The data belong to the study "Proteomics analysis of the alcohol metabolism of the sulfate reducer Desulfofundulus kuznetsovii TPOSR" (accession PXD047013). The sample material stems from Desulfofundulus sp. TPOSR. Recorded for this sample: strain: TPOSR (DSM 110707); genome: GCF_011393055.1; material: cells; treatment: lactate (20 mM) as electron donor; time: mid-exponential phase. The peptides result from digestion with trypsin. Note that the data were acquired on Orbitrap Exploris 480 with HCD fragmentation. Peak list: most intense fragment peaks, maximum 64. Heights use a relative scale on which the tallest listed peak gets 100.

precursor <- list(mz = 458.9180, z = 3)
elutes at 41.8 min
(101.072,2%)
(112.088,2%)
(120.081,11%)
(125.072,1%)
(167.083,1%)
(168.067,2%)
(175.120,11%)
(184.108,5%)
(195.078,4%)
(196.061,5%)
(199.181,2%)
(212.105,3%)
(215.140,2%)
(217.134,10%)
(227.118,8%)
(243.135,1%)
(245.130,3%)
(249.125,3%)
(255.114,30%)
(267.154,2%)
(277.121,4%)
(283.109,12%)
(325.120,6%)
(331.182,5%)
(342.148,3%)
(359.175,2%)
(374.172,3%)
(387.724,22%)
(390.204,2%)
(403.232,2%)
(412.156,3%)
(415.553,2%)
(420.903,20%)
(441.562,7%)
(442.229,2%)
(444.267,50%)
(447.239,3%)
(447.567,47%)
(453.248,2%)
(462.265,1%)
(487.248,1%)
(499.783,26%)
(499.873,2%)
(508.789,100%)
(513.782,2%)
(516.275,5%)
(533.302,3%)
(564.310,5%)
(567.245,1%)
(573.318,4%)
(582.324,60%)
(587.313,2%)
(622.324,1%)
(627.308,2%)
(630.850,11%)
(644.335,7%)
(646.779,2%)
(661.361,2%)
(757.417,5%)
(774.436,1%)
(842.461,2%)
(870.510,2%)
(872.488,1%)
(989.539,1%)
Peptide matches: {"NPFEIIQAMRR": "almost certain, 99%"}
Modified residues: none
Chemical formula: C60H99N19O16S
Theoretical neutral mass: 1373.7238 Da
Explained intensity: 72%
Bonds covered: 9 of 10
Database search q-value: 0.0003
Measured neutral mass: 1373.732 Da
Cleavage: one end was not made by the enzyme
Residues whose order the peaks leave open: M9-R10
Assignments:
y1: 175.120
y3: 462.265
y4: 533.302
y4²⁺: 267.154
y5: 661.361
y5²⁺: 331.182
y6: 774.436
y6²⁺: 387.724
y7²⁺: 444.267
y8²⁺: 508.789
y9²⁺: 582.324
y10²⁺: 630.850
y10³⁺: 420.903
b2: 212.105
b3: 359.175
y4-NH3: 516.275
y5-NH3: 644.335
y6-NH3: 757.417
y7-NH3: 870.510
y8-H2O²⁺: 499.783
y9-H2O²⁺: 573.318
b2-NH3: 195.078
b3-NH3: 342.148
a2: 184.108
p-NH3³⁺: 453.248
EI-CO internal: 215.140
PF-CO internal: 217.134
EI internal: 243.135
PF internal: 245.130
FE-CO internal: 249.125
FE internal: 277.121
PFE internal: 374.172
FEI internal: 390.204
QAMR internal: 487.248
imm Q: 101.072
imm R-NH3: 112.088
imm F: 120.081